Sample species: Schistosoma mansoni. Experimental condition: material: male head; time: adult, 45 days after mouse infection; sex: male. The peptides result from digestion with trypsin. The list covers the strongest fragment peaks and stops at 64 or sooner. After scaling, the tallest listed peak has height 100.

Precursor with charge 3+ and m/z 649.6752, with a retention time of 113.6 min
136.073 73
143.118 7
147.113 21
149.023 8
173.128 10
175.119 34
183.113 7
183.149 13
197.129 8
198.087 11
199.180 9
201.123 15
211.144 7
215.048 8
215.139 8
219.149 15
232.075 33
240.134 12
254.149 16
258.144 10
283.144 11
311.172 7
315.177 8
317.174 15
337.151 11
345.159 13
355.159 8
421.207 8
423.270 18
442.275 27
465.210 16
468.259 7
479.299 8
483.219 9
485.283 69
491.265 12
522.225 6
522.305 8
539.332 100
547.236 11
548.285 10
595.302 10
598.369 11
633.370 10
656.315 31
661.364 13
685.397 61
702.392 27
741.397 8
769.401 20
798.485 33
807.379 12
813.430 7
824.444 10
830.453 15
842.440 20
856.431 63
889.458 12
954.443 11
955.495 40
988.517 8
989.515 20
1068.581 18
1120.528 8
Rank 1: KPLC(cam)LETFQQYPPLGR (very strong, 99%)
Modifications: carbamidomethylation on C4
Bond coverage: 8 of 15
Specificity: one end was not made by the enzyme
Annotation: y1 = 175.119 | y4 = 442.275 | y5 = 539.332 | y6 = 702.392 | y7 = 830.453 | b6 = 741.397 | b7 = 842.440 | b8 = 989.515 | y5-17 = 522.305 | y7-17 = 813.430 | y10-17^2+ = 595.302 | b7-18 = 824.444 | imm. Y = 136.073